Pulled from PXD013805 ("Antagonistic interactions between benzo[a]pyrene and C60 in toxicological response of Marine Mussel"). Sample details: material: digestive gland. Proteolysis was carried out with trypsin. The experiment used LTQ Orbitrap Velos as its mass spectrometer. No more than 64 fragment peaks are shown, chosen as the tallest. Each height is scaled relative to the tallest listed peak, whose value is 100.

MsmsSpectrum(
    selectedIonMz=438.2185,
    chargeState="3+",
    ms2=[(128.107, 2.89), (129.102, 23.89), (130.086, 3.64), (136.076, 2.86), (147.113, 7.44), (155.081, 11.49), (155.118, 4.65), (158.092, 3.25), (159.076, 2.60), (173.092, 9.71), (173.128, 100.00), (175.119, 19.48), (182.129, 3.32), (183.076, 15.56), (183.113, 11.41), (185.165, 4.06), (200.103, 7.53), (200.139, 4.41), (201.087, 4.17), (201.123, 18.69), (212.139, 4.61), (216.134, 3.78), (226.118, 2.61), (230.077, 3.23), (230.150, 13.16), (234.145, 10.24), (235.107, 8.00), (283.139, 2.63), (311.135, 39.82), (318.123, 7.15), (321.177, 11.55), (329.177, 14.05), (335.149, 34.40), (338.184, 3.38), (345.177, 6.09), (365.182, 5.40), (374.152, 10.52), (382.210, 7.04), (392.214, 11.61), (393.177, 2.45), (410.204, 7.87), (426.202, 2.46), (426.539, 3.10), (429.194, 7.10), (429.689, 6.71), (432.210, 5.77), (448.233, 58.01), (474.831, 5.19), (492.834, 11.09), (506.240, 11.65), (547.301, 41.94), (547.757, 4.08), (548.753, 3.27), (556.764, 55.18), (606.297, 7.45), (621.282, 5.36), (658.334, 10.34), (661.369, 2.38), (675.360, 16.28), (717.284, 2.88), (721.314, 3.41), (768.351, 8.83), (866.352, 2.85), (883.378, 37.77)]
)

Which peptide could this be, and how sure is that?
TVTKDFNDASSK
Reliability: 99%
Also possible: none

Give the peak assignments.
147.113 [y1] | 234.145 [y2] | 321.177 [y3] | 392.214 [y4] | 621.282 [y6] | 768.351 [y7] | 883.378 [y8] | 506.240 [y9^2+] | 556.764 [y10^2+] | 606.297 [y11^2+] | 201.123 [b2] | 129.102 [y1-18] | 130.086 [y1-17] | 216.134 [y2-18] | 866.352 [y8-17] | 547.757 [y10-18^2+] | 183.113 [b2-18] | 173.128 [a2] | 432.210 [p-18^3+] | 159.076 [AS internal] | 212.139 [TK-18 internal] | 230.077 [ND internal] | 230.150 [TK internal] | 345.177 [TKD internal]